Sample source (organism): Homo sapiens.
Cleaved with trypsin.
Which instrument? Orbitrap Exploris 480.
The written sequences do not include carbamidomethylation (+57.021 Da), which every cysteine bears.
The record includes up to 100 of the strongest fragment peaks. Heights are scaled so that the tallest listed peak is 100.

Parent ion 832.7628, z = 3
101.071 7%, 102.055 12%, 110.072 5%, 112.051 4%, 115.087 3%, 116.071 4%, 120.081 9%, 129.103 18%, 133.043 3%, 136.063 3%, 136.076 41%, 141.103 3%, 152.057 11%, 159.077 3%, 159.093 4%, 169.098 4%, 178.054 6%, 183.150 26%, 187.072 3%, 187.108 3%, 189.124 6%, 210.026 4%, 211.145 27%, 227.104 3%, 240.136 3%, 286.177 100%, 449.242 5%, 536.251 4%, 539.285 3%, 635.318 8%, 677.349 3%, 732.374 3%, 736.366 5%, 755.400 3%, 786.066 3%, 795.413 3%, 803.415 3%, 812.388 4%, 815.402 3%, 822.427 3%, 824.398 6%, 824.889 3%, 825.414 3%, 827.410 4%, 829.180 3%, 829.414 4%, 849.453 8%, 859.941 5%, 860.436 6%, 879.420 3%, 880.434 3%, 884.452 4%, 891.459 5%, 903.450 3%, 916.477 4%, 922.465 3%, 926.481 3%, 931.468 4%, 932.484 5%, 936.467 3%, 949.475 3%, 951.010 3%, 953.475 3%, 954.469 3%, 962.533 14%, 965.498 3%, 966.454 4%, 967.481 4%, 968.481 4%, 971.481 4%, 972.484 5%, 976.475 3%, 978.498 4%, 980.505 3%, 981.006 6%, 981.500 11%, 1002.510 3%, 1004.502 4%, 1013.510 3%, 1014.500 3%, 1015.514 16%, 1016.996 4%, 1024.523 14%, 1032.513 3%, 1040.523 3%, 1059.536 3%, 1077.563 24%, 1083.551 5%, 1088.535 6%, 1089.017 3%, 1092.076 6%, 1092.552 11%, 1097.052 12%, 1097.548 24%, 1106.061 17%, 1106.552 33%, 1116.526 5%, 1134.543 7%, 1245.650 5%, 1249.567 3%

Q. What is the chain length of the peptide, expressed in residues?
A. Length: 23 residues.

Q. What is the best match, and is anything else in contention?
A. VSPDHVTLLDPASKEELESYPLG (confidence 99%)

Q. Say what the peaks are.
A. {"286.177": "y3", "136.076": "imm(Y)", "211.145": "int(PL)", "183.150": "int(PL-CO)", "1077.563": "b10", "1097.548": "b20-NH3 2+", "1106.061": "b20 2+", "1015.514": "b19-H2O 2+", "962.533": "b9", "1024.523": "b19 2+", "1097.052": "b20-H2O 2+", "102.055": "imm(E)", "981.500": "b18 2+ isotope", "849.453": "b8", "635.318": "b6", "981.006": "b18 2+", "189.124": "y2", "824.398": "y15 2+", "860.436": "b16 2+ isotope", "110.072": "imm(H)", "449.242": "y4", "1245.650": "b12", "736.366": "b7", "972.484": "b18-NH3 2+", "859.941": "b16 2+", "536.251": "b5", "169.098": "b2-H2O", "916.477": "b17 2+", "931.468": "y17 2+", "922.465": "y17-H2O 2+", "815.402": "y15-H2O 2+", "187.108": "b2", "1040.523": "y19-H2O 2+", "159.077": "int(AS)", "1059.536": "b10-H2O", "795.413": "b15 2+", "539.285": "b10 2+"}

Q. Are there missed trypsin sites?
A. n = 1; after K14.

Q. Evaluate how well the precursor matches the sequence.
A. Referenced to the computed m/z of 832.7550, the error is +9.4 ppm.